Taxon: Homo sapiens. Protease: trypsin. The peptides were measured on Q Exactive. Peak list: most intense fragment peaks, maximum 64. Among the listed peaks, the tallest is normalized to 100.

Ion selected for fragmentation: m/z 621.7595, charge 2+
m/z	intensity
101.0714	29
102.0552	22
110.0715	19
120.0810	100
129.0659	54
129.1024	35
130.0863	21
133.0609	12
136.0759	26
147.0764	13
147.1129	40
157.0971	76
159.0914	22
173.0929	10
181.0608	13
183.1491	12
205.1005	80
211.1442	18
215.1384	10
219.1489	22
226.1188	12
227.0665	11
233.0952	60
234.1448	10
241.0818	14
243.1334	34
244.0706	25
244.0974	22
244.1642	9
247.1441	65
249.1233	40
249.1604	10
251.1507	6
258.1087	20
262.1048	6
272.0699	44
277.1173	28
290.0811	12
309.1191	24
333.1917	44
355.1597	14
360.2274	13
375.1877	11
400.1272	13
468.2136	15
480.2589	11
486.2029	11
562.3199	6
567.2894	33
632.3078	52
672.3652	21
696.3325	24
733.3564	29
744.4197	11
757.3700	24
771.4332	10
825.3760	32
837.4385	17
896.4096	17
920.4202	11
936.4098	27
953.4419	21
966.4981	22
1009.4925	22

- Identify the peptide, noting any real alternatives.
  EC(+57.02)QEESFWK
Match confidence: confident

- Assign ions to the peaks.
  {"101.0714": "immonium Q", "102.0552": "a1", "120.0810": "immonium F", "129.1024": "y1-H2O", "130.0863": "y1-NH3", "147.1129": "y1", "159.0914": "immonium W", "272.0699": "b2-H2O", "290.0811": "b2", "333.1917": "y2", "400.1272": "b3-H2O", "468.2136": "y7-H2O 2+", "480.2589": "y3", "567.2894": "y4", "696.3325": "y5", "825.3760": "y6", "936.4098": "y7-NH3", "953.4419": "y7"}

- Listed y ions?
  y1, y2, y3, y4, y5, y6 and y7.

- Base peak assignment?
  The peak at m/z 120.0810 is immonium F: the immonium ion of phenylalanine.